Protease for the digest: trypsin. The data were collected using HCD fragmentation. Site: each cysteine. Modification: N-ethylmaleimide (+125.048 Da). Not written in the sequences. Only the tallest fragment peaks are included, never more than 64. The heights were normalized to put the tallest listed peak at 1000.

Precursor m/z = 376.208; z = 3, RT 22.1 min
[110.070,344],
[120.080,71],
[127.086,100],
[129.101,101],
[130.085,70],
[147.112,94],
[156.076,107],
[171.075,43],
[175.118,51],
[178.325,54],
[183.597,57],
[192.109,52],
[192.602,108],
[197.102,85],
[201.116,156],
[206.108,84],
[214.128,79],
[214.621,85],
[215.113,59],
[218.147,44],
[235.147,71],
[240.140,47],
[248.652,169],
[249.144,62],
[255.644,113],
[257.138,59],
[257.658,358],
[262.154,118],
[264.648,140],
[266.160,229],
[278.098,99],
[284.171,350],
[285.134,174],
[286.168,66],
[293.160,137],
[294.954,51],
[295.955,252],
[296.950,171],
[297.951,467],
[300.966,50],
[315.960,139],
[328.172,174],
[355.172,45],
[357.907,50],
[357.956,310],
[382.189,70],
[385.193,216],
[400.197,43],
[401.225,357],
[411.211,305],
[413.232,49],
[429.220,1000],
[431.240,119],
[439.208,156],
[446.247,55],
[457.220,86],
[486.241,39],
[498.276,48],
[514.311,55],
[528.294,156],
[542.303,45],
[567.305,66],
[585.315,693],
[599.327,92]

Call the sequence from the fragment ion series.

The precursor at m/z 376.208, charge 3+, has a neutral mass of 1125.602 Da.

y ladder (C-terminus first), start = water + proton (19.018):
y1 147.112: +128.094 = K
y2 284.171: +137.059 = H
y3 431.240: +147.069 = F
y4 528.294: +97.054 = P
y5 585.315: +57.021 = G
Last y ion to MH+: 541.29 = a gap of unknown composition

b ions, from the N-terminus, starting at a proton (1.007):
b2 214.128: +213.121 = a mass that would fit G + R, or N + V
b3 328.172: +114.044 = N
b4 429.220: +101.048 = T
b5 542.303: +113.083 = L/I
b6 599.327: +57.024 = G

Putting the steps together: <213.121>NTLGPFHK. This is not a full sequence. L is written for L/I.

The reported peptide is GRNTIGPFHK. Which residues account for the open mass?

213.121 = GR (calculated 213.123)
Whole peptide: calculated 1125.604 Da, measured 1125.602.

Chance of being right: 0.99
Assignments: 110.070 -> Imm-H, 120.080 -> Imm-F, 129.101 -> y1-H2O, 130.085 -> y1-NH3, 147.112 -> y1, 156.076 -> b3-NH3^2, 197.102 -> b2-NH3, 206.108 -> b4-H2O^2, 214.128 -> b2, 215.113 -> b4^2, 257.138 -> internal-FH-CO, 264.648 -> y4^2, 266.160 -> y2-H2O, 284.171 -> y2, 285.134 -> internal-FH, 293.160 -> y5^2, 328.172 -> b3, 382.189 -> internal-PFH, 401.225 -> a4, 411.211 -> b4-H2O, 413.232 -> y3-H2O, 429.220 -> b4, 431.240 -> y3, 439.208 -> internal-GPFH, 514.311 -> a5, 528.294 -> y4, 542.303 -> b5, 585.315 -> y5, 599.327 -> b6